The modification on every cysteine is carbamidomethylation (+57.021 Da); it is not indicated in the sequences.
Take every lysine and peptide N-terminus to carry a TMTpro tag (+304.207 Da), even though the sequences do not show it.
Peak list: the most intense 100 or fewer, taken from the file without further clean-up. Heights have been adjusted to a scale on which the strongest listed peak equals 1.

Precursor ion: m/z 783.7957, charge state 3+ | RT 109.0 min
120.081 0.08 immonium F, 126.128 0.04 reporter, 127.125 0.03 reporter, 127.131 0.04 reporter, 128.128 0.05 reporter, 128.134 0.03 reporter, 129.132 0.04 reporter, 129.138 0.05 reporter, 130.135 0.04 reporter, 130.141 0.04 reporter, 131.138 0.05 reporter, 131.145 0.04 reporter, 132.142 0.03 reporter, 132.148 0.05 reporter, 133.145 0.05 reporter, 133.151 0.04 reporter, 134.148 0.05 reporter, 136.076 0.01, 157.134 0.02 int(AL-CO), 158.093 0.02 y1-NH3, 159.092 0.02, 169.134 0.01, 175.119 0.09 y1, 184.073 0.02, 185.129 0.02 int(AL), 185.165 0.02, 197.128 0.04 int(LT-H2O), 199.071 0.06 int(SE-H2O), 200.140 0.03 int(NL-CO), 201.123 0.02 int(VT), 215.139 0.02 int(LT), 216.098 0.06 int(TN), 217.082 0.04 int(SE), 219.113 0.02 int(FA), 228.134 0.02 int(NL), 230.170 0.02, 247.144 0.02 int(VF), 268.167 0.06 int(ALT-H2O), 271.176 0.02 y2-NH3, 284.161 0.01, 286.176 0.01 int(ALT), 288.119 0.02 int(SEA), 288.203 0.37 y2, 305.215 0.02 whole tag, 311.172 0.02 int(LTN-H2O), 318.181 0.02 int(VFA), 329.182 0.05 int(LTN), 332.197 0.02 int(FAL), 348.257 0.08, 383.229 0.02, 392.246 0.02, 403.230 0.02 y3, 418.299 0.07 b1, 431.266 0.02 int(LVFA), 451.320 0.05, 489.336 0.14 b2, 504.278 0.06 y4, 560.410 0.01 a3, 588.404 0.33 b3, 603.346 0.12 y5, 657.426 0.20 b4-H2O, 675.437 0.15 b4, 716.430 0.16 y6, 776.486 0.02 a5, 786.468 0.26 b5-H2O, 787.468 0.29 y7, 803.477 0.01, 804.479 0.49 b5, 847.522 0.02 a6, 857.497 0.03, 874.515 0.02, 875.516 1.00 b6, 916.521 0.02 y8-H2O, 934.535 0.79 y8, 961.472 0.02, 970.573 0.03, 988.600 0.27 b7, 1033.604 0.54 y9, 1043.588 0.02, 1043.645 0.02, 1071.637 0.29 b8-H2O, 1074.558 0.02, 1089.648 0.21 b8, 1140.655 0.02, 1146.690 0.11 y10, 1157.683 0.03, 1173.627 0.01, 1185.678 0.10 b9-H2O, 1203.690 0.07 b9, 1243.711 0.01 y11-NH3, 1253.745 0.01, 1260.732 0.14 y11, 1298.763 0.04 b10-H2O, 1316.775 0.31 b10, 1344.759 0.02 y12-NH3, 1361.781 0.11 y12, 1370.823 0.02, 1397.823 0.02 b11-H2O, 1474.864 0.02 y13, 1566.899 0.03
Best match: LAVSEALTNLVFALVTDLR 99%
Mods: only the fixed ones
Calculated mass: 2348.3640 Da
Precursor error: +0.5 ppm
Intensity explained: 93%
Cleavages seen: 18 of 18
Taxon: Rattus norvegicus

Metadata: Organism(s): Rattus norvegicus. Hippocampus homogenized in 8 M urea/HEPES by sonication, reduced with TCEP, alkylated with iodoacetamide, trypsin digested; TMTpro labelled, fractionated, phosphopeptides enriched for phospho runs; analysed on Q Exactive HF. Conditions of this sample: material: hippocampus; time: young adult (8 weeks old at start); tmt mix: ethanol gavage and water gavage rats; fraction: 11. Digestion: trypsin. Measured on Q Exactive HF.